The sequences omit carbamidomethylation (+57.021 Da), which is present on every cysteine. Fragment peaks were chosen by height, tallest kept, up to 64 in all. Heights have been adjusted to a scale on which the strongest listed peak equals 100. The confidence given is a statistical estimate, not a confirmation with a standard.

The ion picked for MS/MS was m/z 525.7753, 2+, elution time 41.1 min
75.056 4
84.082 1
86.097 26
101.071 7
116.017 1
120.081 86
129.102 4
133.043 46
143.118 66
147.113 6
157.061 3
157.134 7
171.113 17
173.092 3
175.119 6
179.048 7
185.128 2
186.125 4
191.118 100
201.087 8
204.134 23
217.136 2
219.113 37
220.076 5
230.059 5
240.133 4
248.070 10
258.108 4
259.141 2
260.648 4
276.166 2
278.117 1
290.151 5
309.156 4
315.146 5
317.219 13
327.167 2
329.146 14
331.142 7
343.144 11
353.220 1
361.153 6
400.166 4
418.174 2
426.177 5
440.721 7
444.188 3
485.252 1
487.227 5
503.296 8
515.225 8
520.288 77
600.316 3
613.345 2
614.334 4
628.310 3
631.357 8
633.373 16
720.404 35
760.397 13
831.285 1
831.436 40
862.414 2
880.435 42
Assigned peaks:
m/z 175.119: y1 +R
m/z 276.166: y2 +T
m/z 520.288: y4 +PF
m/z 260.648: y4++
m/z 633.373: y5 +L
m/z 720.404: y6 +S
m/z 880.435: y7 +C
m/z 440.721: y7++
m/z 171.113: b2 +GI
m/z 331.142: b3 +C
m/z 418.174: b4 +S
m/z 628.310: b6 +LP
m/z 259.141: y2-NH3
m/z 400.166: b4-H2O
m/z 143.118: a2
m/z 600.316: a6
m/z 220.076: int. CS-CO
m/z 230.059: int. CS-H2O
m/z 248.070: int. CS
m/z 343.144: int. ICS-H2O
m/z 361.153: int. ICS
m/z 86.097: immonium L/I
m/z 120.081: immonium F
m/z 133.043: immonium C(cam)
Leading candidate: GICSLPFTR, probability 99%
Mass error: +3.1 ppm
Backbone bonds with an ion: 7 of 8
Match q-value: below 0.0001
Protein match: 30S ribosomal protein S12 methylthiotransferase accessory factor YcaO (GPY51_05545, A0A6L9JJS7)
Location: 152-160
Organism: Photorhabdus laumondii
Neutral mass: 1049.536 Da
Likely co-fragmented peptide: AFAEQWLGK/2 at m/z 525.28, with y1 147.113, y2 204.134, b2 219.113, b3 290.151, y3 317.219, y4 503.296, y5 631.357, y6 760.397, y7 831.436

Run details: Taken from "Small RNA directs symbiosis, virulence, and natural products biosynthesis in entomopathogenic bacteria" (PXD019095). The biological source of the sample is Photorhabdus laumondii. Digestion: trypsin. Note that the instrument was Q Exactive.